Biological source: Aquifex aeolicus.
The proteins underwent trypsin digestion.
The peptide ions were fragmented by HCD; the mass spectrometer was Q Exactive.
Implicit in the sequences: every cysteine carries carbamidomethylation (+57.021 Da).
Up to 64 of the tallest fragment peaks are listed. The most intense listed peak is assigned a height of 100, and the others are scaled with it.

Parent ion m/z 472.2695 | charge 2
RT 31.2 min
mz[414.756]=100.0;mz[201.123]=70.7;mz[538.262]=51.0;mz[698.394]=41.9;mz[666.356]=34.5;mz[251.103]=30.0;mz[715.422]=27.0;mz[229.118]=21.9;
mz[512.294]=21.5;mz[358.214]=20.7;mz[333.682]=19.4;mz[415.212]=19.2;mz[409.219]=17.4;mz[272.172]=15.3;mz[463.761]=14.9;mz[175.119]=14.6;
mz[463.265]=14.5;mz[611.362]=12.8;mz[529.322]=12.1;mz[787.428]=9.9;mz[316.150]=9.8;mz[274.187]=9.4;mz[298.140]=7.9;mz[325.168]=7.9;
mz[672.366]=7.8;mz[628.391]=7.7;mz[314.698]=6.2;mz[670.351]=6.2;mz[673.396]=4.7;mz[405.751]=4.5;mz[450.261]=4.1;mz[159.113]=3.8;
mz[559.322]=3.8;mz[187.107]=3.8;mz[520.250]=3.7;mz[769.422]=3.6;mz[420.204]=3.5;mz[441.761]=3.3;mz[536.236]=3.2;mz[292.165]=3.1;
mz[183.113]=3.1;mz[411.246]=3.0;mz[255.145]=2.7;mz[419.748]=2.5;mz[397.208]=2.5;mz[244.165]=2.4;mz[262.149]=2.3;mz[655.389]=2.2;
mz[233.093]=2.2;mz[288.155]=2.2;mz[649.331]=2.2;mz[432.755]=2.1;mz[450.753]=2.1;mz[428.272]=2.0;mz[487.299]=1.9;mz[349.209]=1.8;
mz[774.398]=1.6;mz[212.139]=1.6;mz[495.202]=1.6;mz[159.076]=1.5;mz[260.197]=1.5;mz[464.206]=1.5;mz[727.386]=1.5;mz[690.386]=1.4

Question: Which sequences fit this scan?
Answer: DLSVTRPR
Estimated confidence: 0.99

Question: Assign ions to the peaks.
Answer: 159.113 (SV-CO internal); 175.119 (y1); 187.107 (SV internal); 201.123 (a2); 229.118 (b2); 255.145 (y2-NH3); 272.172 (y2); 288.155 (a3); 298.140 (b3-H2O); 314.698 (y5 2+); 316.150 (b3); 349.209 (y6-H2O 2+); 358.214 (y6 2+); 397.208 (b4-H2O); 405.751 (y7-H2O 2+); 411.246 (y3-NH3); 414.756 (y7 2+); 428.272 (y3); 463.265 (precursor-H2O 2+); 463.761 (precursor-NH3 2+); 512.294 (y4-NH3); 529.322 (y4); 611.362 (y5-NH3); 628.391 (y5); 672.366 (b6); 698.394 (y6-NH3); 715.422 (y6); 769.422 (b7)
Probably co-isolated: DYKEFSR (2+, m/z 472.73): 262.149 (y2); 409.219 (y3); 536.236 (b4); 538.262 (y4); 666.356 (y5)